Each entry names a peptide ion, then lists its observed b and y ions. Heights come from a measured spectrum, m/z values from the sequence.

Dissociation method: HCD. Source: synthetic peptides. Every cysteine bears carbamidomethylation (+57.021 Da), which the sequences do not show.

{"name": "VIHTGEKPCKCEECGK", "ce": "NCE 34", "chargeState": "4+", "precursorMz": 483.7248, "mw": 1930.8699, "mzs": [147.1128, 204.1343, 213.1598, 350.2187, 364.1649, 389.8246, 391.6440, 432.5229, 451.2664, 455.6915, 493.2075, 494.5442, 508.2878, 528.2268, 535.7068, 573.9131, 584.2332, 611.6078, 622.2501, 637.3304, 648.2807, 712.8020, 741.3127, 782.2808, 791.8365, 860.3660, 910.3757, 1070.4064, 1167.4591], "intensities": [9.9, 16.5, 8.5, 17.2, 26.2, 22.0, 2.5, 2.3, 2.9, 4.9, 15.0, 9.3, 1.7, 23.1, 15.7, 100.0, 72.1, 6.5, 13.4, 6.9, 17.3, 3.6, 37.3, 29.6, 59.2, 2.7, 13.5, 9.5, 26.1], "assignment": ["y1+", "y2+", "b2+", "b3+", "y3+", "y9+++", "y6++", "y10+++", "b4+", "y7++", "y4+", "y12+++", "b5+", "y13+++", "y8++", "y14+++", "y9++", "y15+++", "y5+", "b6+", "y10++", "y11++", "y12++", "y6+", "y13++", "y14++", "y7+", "y8+", "y9+"]}

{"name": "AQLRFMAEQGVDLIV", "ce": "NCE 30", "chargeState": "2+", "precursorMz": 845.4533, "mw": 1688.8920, "mzs": [200.1030, 231.1703, 469.2881, 474.2420, 538.2713, 566.7820, 616.3162, 673.8297, 747.3970, 818.4341, 947.4767, 1075.5353, 1132.5568, 1231.6252, 1346.6521, 1459.7362], "intensities": [16.3, 34.0, 38.6, 24.3, 32.1, 100.0, 20.5, 92.0, 49.8, 46.9, 67.2, 37.5, 33.8, 34.3, 91.0, 37.5], "assignment": ["b2+", "y2+", "b4+", "b8++", "b9++", "b10++", "b11++", "b12++", "b6+", "b7+", "b8+", "b9+", "b10+", "b11+", "b12+", "b13+"]}

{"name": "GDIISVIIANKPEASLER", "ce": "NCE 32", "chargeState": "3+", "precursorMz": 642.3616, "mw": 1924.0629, "mzs": [173.0557, 175.1190, 286.1397, 399.2238, 401.2087, 465.2562, 486.2558, 504.2776, 522.2776, 557.7962, 575.3148, 585.3243, 614.3383, 670.8802, 704.3574, 720.4145, 754.9196, 763.9305, 801.4101, 811.4616, 820.4725, 877.0145, 929.5051, 1043.5480, 1114.5851, 1227.6692, 1340.7533], "intensities": [3.0, 5.1, 38.5, 5.1, 4.1, 7.2, 3.0, 3.3, 6.6, 19.2, 7.2, 3.1, 37.7, 46.8, 4.6, 20.7, 4.1, 86.1, 100.0, 1.2, 32.4, 2.8, 12.5, 22.1, 33.3, 14.7, 3.2], "assignment": ["b2+", "y1+", "b3+", "b4+", "y7++", "y8++", "b5+", "y4+", "y9++", "y10++", "y5+", "b6+", "y11++", "y12++", "y6+", "y13++", "b15++", "y14++", "y7+", "b16++", "y15++", "y16++", "y8+", "y9+", "y10+", "y11+", "y12+"]}

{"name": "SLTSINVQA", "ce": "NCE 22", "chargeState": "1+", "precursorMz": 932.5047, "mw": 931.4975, "mzs": [201.1234, 218.1135, 302.1711, 317.1819, 389.2031, 431.2249, 502.2871, 544.3090, 616.3301, 631.3409, 715.3985, 732.3887, 843.4570, 845.4727], "intensities": [0.9, 10.8, 2.6, 2.8, 4.4, 28.3, 11.4, 6.8, 25.5, 6.5, 100.0, 11.0, 25.6, 0.3], "assignment": ["b2+", "y2+", "b3+", "y3+", "b4+", "y4+", "b5+", "y5+", "b6+", "y6+", "b7+", "y7+", "b8+", "y8+"]}

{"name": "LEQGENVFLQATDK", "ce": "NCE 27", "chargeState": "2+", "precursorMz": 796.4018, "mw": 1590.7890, "mzs": [147.1128, 243.1339, 262.1397, 363.1874, 371.1925, 428.2140, 434.2245, 461.2556, 518.2771, 557.2566, 562.2831, 582.7984, 671.2995, 675.3384, 739.8597, 770.3679, 822.4356, 917.4363, 921.5040, 1030.5204, 1035.5470, 1158.5790, 1164.5895, 1221.6110, 1229.6161, 1330.6637, 1349.6696, 1478.7122], "intensities": [6.0, 44.0, 12.8, 23.5, 22.6, 5.6, 43.0, 0.4, 0.7, 8.2, 39.0, 0.5, 6.1, 82.5, 5.4, 17.1, 100.0, 5.6, 25.0, 4.8, 39.9, 2.8, 14.4, 62.9, 2.3, 0.9, 21.6, 1.9], "assignment": ["y1+", "b2+", "y2+", "y3+", "b3+", "b4+", "y4+", "y8++", "y9++", "b5+", "y5+", "y10++", "b6+", "y12++", "y13++", "b7+", "y7+", "b8+", "y8+", "b9+", "y9+", "b10+", "y10+", "y11+", "b11+", "b12+", "y12+", "y13+"]}

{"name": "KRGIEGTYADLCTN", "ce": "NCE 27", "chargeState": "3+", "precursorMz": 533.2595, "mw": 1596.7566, "mzs": [133.0608, 234.1084, 292.6794, 371.7140, 394.1391, 453.2456, 455.3089, 488.7642, 546.2776, 584.3515, 602.8196, 682.8350, 733.3588, 742.4206, 905.4839, 1091.5480, 1204.6321], "intensities": [77.1, 51.2, 1.6, 4.2, 5.2, 8.9, 2.6, 8.7, 100.0, 2.9, 62.5, 43.0, 26.8, 2.5, 2.7, 5.8, 4.0], "assignment": ["y1+", "y2+", "b5++", "b7++", "y3+", "b8++", "b4+", "b9++", "b10++", "b5+", "b11++", "b12++", "b13++", "b7+", "b8+", "b10+", "b11+"]}

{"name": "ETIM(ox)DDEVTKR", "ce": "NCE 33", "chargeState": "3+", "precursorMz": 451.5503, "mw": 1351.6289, "mzs": [175.1190, 202.6344, 231.0975, 252.1686, 303.2139, 316.6899, 374.2034, 404.2616, 431.7169, 503.3300, 505.2346, 561.7766, 612.3005, 632.3726, 747.3995, 862.4265, 1009.4619], "intensities": [74.7, 4.7, 3.7, 12.0, 23.2, 5.6, 21.4, 100.0, 46.5, 55.3, 84.5, 12.7, 3.9, 40.5, 40.2, 59.2, 6.6], "assignment": ["y1+", "y3++", "b2+", "y4++", "y2+", "y5++", "y6++", "y3+", "y7++", "y4+", "y8++", "y9++", "y10++", "y5+", "y6+", "y7+", "y8+"]}

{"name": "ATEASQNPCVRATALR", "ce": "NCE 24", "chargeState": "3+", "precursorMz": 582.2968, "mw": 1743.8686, "mzs": [173.0921, 175.1190, 302.1347, 344.2166, 373.1718, 522.2925, 579.3140, 643.3433, 686.8593, 693.8251, 702.3053, 722.3779, 729.3437, 785.8857, 786.8992, 837.4230], "intensities": [28.7, 4.6, 12.6, 3.0, 10.5, 50.9, 35.9, 34.7, 100.0, 3.8, 8.0, 94.3, 8.9, 2.7, 77.2, 5.5], "assignment": ["b2+", "y1+", "b3+", "y6++", "b4+", "y9++", "y10++", "y11++", "y12++", "b13++", "b7+", "y13++", "b14++", "b15++", "y14++", "y15++"]}

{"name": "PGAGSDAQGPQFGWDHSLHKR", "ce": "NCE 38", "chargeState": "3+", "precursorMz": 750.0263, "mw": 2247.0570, "mzs": [155.0815, 175.1190, 226.1186, 283.1401, 303.2139, 370.1721, 389.2275, 440.2728, 485.1991, 553.3569, 568.2914, 640.3889, 684.2947, 741.3162, 754.3813, 777.4478, 782.8920, 892.4748, 1135.5756, 1282.6439, 1564.7767], "intensities": [100.0, 89.2, 83.1, 78.0, 21.3, 16.9, 8.7, 27.3, 19.3, 16.4, 8.7, 34.8, 12.8, 8.9, 12.0, 73.2, 16.4, 34.2, 40.7, 13.6, 8.9], "assignment": ["b2+", "y1+", "b3+", "b4+", "y2+", "b5+", "y6++", "y3+", "b6+", "y4+", "y9++", "y5+", "b8+", "b9+", "y12++", "y6+", "y13++", "y7+", "y9+", "y10+", "y13+"]}

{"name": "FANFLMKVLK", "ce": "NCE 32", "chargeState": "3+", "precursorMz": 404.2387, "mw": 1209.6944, "mzs": [147.1128, 219.1128, 260.1969, 309.7040, 333.1557, 359.2653, 366.2460, 439.7802, 480.2242, 487.3603, 496.8017, 532.3203, 593.3082, 618.4008, 731.4848, 878.5532, 992.5961], "intensities": [78.1, 32.4, 58.6, 4.8, 85.1, 50.0, 6.7, 28.1, 10.0, 40.9, 17.7, 16.2, 1.8, 100.0, 89.4, 39.7, 3.0], "assignment": ["y1+", "b2+", "y2+", "y5++", "b3+", "y3+", "y6++", "y7++", "b4+", "y4+", "y8++", "y9++", "b5+", "y5+", "y6+", "y7+", "y8+"]}